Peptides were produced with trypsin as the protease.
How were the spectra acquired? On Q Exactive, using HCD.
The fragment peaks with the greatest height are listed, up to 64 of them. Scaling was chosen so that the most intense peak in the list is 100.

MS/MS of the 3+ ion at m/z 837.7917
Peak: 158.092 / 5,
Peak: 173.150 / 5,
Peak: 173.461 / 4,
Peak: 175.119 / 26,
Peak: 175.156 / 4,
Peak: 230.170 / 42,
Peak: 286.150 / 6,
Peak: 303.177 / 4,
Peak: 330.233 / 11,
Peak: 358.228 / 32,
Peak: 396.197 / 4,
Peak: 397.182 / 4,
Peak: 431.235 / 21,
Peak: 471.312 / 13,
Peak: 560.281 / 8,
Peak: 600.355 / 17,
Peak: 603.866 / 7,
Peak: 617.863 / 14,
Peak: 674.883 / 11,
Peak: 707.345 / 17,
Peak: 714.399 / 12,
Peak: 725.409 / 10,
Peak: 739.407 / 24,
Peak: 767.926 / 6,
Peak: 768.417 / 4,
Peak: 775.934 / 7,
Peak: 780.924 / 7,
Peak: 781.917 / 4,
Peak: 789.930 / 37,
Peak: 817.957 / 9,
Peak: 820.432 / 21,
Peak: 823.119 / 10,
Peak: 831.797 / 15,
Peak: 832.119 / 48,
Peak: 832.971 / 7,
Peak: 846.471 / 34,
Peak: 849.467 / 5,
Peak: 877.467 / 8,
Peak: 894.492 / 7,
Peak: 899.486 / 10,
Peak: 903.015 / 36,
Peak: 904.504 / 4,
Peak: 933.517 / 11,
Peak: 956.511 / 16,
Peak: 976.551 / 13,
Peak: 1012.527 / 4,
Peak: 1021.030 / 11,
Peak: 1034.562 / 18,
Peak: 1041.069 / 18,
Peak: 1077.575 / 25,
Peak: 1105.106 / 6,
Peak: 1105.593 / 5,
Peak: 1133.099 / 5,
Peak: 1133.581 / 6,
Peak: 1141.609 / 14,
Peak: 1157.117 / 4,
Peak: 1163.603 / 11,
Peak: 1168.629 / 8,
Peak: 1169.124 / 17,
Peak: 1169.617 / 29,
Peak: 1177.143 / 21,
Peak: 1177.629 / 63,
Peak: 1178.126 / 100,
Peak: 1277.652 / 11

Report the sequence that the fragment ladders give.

The precursor appears at m/z 837.7917 with charge 3+; its neutral mass is 2510.353 Da.

From the C-terminus, the y series, with water plus one proton (19.018) as its origin:
y1 175.119: +156.101 = R
y2 303.177: +128.058 = Q
y3 431.235: +128.058 = Q
y4 560.281: +129.046 = E
y5 707.345: +147.064 = F
y6 820.432: +113.087 = L/I
y7 933.517: +113.085 = L/I
y8 1034.562: +101.045 = T
y9 1163.603: +129.041 = E
y10 1277.652: +114.049 = N
Subtract the last y ion from the whole peptide (MH+): 1233.71 = a stretch that the mass alone does not identify

Series: b; read from: N-terminus; start: a proton (1.007):
b1 358.228: +357.221 = Q with the terminal +229.16
b2 471.312: +113.084 = L/I
b3 600.355: +129.043 = E
b4 714.399: +114.044 = N
b5 877.467: +163.068 = Y

Joining the ladders at b 877.467 and y 1277.652: 357.25 = K(+229.16)

The peptide comes out as [TMT6plex]-QLENYK[TMT6plex]NETILFEQQR, calculated mass 2510.353 Da. The mass differences alone cannot distinguish L from I.

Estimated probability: 99%
Peak assignments: 158.092: y1-NH3+, 175.119: y1+, 230.170: cleaved tag, 286.150: y2-NH3+, 303.177: y2+, 330.233: a1+, 358.228: b1+, 431.235: y3+, 471.312: b2+, 560.281: y4+, 600.355: b3+, 617.863: b6++, 674.883: b7++, 707.345: y5+, 714.399: b4+, 739.407: b8++, 780.924: b9-H2O++, 789.930: b9++, 817.957: y11++, 820.432: y6+, 832.119: p-NH3+++, 846.471: b10++, 849.467: a5+, 877.467: b5+, 894.492: b11-NH3++, 899.486: y12++, 903.015: b11++, 933.517: y7+, 956.511: y13++, 976.551: b12++, 1012.527: y14-NH3++, 1021.030: y14++, 1034.562: y8+, 1041.069: b13++, 1077.575: y15++, 1105.106: b14++, 1163.603: y9+, 1169.124: b15++, 1169.617: b15++ isotope, 1277.652: y10+